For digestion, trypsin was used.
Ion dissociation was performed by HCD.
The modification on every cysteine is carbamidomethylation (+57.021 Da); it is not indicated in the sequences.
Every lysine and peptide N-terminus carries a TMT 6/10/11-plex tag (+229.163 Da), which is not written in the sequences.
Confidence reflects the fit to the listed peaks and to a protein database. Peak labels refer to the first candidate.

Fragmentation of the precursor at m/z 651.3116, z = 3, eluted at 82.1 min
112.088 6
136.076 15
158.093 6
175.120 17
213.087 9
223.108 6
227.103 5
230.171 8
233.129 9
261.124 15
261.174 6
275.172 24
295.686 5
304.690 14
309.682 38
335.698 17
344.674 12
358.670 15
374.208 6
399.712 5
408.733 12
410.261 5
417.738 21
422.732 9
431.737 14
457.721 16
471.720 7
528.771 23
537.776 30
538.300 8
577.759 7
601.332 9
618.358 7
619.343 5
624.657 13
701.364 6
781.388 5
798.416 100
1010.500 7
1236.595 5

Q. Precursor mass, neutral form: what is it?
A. 1950.913 Da, which is the difference m/z − 1.00728 multiplied by 3.

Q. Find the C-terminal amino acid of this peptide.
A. R (arginine).

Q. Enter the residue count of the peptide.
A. Length: 13 residues.

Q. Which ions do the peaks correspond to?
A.
ion	m/z
y6	798.416
b3-H3PO4²⁺	309.682
b2²⁺	275.172
b7-H3PO4²⁺	528.771
y1	175.120
b3²⁺	358.670
imm Y	136.076
internal-PY	261.124
b5-H3PO4²⁺	422.732
internal-PY-CO	233.129
internal-PD	213.087
intact tag	230.171
y4	538.300
b3-H3PO4	618.358
b7²⁺	577.759
y8	1010.500
b5²⁺	471.720
y5	701.364
internal-PYL	374.208
imm R-NH3	112.088
y1-NH3	158.093
y6²⁺	399.712
y6-NH3	781.388
y10	1236.595
internal-PE	227.103

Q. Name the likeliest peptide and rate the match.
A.
* YRS(+79.97)PEPDPYLSYR [almost certain, 99%]

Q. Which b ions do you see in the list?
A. b2, b3, b5 and b7.

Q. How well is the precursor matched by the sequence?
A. Referenced to the computed m/z of 651.3099, the error is +2.6 ppm.

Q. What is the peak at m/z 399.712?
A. The ion at m/z 399.712 is y6²⁺, corresponding to the last 6 residues (PYLSYR), charge 2+.

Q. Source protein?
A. Dual specificity protein kinase CLK3 (Clk3, O35492), residues 7 to 19.